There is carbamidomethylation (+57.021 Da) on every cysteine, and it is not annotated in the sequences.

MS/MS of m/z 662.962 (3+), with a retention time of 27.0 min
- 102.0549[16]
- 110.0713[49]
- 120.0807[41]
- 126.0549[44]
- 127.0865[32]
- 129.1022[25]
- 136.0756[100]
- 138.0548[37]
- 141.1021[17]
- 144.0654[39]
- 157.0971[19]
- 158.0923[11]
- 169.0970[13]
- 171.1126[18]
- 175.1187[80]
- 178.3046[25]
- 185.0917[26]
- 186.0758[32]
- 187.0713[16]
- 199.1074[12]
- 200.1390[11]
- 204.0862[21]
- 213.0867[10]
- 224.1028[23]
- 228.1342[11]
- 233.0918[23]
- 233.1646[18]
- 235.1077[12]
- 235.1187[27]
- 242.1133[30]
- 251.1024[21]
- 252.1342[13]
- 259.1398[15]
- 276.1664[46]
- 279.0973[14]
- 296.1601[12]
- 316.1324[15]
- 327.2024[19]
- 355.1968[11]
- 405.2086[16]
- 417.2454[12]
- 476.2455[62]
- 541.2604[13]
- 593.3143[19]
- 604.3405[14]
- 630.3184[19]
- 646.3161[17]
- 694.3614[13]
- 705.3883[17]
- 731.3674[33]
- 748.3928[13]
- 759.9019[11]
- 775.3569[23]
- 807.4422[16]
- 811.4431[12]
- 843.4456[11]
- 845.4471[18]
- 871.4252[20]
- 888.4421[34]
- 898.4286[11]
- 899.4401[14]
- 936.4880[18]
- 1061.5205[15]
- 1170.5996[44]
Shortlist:
1) YDPSGLGESEGM[Oxidation]TK[Carbamyl]AETR	35%
Fragment assignments:
- 102.0549[16] (E immonium)
- 110.0713[49] (?)
- 120.0807[41] (?)
- 126.0549[44] (?)
- 127.0865[32] (?)
- 129.1022[25] (?)
- 136.0756[100] (Y immonium)
- 138.0548[37] (?)
- 141.1021[17] (?)
- 144.0654[39] (?)
- 157.0971[19] (?)
- 158.0923[11] (y(1)-NH3)
- 169.0970[13] (?)
- 171.1126[18] (?)
- 175.1187[80] (y(1))
- 178.3046[25] (?)
- 185.0917[26] (?)
- 186.0758[32] (?)
- 187.0713[16] (?)
- 199.1074[12] (?)
- 200.1390[11] (?)
- 204.0862[21] (?)
- 213.0867[10] (?)
- 224.1028[23] (PSG-H2O internal)
- 228.1342[11] (GLG internal)
- 233.0918[23] (?)
- 233.1646[18] (?)
- 235.1077[12] (?)
- 235.1187[27] (?)
- 242.1133[30] (PSG internal)
- 251.1024[21] (a(2))
- 252.1342[13] (?)
- 259.1398[15] (y(2)-NH3)
- 276.1664[46] (y(2))
- 279.0973[14] (b(2))
- 296.1601[12] (?)
- 316.1324[15] (?)
- 327.2024[19] (?)
- 355.1968[11] (PSGL internal)
- 405.2086[16] (y(3))
- 417.2454[12] (?)
- 476.2455[62] (y(4))
- 541.2604[13] (PSGLGE internal)
- 593.3143[19] (?)
- 604.3405[14] (?)
- 630.3184[19] (y(5)-NH3)
- 646.3161[17] (?)
- 694.3614[13] (?)
- 705.3883[17] (?)
- 731.3674[33] (y(6)-NH3)
- 748.3928[13] (y(6))
- 759.9019[11] (?)
- 775.3569[23] (?)
- 807.4422[16] (?)
- 811.4431[12] (?)
- 843.4456[11] (?)
- 845.4471[18] (?)
- 871.4252[20] (?)
- 888.4421[34] (?)
- 898.4286[11] (?)
- 899.4401[14] (?)
- 936.4880[18] (?)
- 1061.5205[15] (?)
- 1170.5996[44] (?)

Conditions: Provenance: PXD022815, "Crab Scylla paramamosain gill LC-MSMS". The sample material stems from Scylla paramamosain. Label-free proteomics of mud crab gills to study responses to low (5 ppt) and high (33 ppt) salinity compared with 25 ppt control, after 6 hours and 10 days of exposure. Three individuals per group were sampled. Proteolysis was carried out with trypsin. Peptides were fragmented with HCD and the spectra were recorded on Orbitrap Fusion Lumos.